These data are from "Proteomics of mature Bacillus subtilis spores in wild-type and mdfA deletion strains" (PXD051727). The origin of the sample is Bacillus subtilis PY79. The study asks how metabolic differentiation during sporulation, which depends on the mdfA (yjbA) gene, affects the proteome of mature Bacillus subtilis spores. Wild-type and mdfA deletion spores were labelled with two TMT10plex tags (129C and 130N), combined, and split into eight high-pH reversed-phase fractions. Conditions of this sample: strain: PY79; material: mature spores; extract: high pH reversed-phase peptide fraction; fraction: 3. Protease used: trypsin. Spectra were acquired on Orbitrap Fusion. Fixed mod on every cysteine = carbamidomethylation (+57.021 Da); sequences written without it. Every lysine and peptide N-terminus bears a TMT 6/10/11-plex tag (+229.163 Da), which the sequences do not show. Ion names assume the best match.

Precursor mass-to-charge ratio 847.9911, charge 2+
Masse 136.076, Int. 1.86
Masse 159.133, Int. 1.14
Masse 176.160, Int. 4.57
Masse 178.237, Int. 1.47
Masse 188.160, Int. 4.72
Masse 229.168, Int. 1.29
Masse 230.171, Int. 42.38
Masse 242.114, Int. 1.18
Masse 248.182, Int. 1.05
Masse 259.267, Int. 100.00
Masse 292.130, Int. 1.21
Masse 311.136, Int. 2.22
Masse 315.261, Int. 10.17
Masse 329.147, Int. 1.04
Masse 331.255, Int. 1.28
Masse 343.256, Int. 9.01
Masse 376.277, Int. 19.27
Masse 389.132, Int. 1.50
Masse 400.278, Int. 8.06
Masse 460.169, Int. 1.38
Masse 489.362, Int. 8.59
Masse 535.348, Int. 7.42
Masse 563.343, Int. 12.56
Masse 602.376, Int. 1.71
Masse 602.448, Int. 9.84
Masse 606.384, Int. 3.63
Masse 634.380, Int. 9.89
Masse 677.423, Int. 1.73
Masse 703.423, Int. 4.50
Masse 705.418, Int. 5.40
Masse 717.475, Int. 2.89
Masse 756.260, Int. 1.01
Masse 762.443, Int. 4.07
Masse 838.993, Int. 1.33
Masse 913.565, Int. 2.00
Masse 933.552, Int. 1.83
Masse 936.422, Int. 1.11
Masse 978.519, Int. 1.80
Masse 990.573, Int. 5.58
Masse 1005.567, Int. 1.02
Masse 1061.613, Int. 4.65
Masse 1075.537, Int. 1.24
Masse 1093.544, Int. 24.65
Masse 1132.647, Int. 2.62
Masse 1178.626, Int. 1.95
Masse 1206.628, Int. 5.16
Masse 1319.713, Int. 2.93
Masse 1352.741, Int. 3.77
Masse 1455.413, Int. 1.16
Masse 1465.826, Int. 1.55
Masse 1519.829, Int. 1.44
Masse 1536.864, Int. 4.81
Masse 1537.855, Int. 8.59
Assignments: 376.28 is y1 +K, 489.36 is y2 +I, 602.45 is y3 +I, 717.48 is y4 +D, 933.55 is y6 +SE, 990.57 is y7 +G, 1061.61 is y8 +A, 1132.65 is y9 +A, 1352.74 is y11 +GY, 343.26 is b1 +I, 400.28 is b2 +G, 563.34 is b3 +Y, 634.38 is b4 +A, 705.42 is b5 +A, 762.44 is b6 +G, 978.52 is b8 +SE, 1093.54 is b9 +D, 1206.63 is b10 +I, 1319.71 is b11 +I, 1075.54 is b9-H2O, 315.26 is a1, 535.35 is a3, 606.38 is a4, 677.42 is a5, 1178.63 is a10, 838.99 is prec-H2O++, 292.13 is internal GYA, 389.13 is internal GSED, 136.08 is imm. Y, 230.17 is intact tag
Possible peptides:
- IGYAAGSEDIIK: near certain, 99%
Modified residues: only the fixed ones | Chemical formula: C71[13C]8H129N15[15N]2O23 | Theoretical neutral mass: 1693.9656 Da | Precursor error: +1.2 ppm | Share of listed intensity explained: 59% | Cleavages seen: 10 of 11 | Protein match: Aspartate aminotransferase (aspB, P53001) | Taxon: Bacillus subtilis | Neutral mass: 1693.968 Da | Stretches of unproven order: S7-E8